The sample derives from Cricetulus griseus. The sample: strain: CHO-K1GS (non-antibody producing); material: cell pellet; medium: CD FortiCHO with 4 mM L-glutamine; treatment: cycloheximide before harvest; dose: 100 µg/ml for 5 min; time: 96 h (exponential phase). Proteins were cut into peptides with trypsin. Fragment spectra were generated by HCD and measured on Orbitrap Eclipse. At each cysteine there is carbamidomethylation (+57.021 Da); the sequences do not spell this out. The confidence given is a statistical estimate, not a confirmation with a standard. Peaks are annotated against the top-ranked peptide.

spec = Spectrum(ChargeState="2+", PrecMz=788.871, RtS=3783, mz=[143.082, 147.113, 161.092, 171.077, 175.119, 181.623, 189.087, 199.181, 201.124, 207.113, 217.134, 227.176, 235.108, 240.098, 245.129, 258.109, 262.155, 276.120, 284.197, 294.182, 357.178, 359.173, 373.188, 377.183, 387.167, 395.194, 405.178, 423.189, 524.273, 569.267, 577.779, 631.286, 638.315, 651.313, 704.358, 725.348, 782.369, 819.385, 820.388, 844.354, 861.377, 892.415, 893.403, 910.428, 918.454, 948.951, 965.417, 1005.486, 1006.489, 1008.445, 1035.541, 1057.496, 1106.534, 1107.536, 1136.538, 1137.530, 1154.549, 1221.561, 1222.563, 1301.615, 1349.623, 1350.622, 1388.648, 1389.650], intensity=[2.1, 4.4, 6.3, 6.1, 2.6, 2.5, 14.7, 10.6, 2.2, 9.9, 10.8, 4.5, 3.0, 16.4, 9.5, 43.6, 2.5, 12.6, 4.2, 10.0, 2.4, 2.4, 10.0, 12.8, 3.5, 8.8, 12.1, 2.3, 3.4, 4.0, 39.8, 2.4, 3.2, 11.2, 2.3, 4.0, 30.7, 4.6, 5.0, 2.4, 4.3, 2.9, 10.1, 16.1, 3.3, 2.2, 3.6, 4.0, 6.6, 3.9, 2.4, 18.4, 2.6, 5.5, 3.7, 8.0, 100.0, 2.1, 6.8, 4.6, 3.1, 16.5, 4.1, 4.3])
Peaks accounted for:
* 1154.549 = y10
* 258.109 = b3-18
* 577.779 = y10^2
* 782.369 = y7
* 1057.496 = y9
* 910.428 = y8
* 189.087 = b2
* 276.120 = b3
* 405.178 = b4-18
* 651.313 = y11^2
* 217.134 = int(FP-28)
* 893.403 = y8-17
* 294.182 = y2
* 373.188 = int(PFQ)
* 207.113 = int(SF-28)
* 245.129 = int(FP)
* 395.194 = a4
* 1137.530 = y10-17
* 161.092 = a2
* 171.077 = b2-18
* 1301.615 = y11
* 147.113 = y1
* 1389.650 = y12 iso1
* 1388.648 = y12
* 725.348 = y6
* 569.267 = y10-17^2
* 1136.538 = y10-18
* 524.273 = y4
* 638.315 = y5
* 235.108 = int(SF)
* 892.415 = y8-18
* 631.286 = int(PFQGSN)
* 423.189 = b4
Best hit: TSSFPFQGSNTEFK (prob. 99%)
Mods: none
Matched intensity: 74%
Cleavages seen: 11 of 13
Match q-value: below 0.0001
Measured neutral mass: 1575.727 Da
Probably mixed in: ILGADTSVDLEETGR, charge 2, m/z 788.40; its peaks: y1 175.119, b2 227.176, b3 284.197, y6 704.358, y7 819.385, y8 918.454, y9 1005.486, y10 1106.534, y11 1221.561, y13 1349.623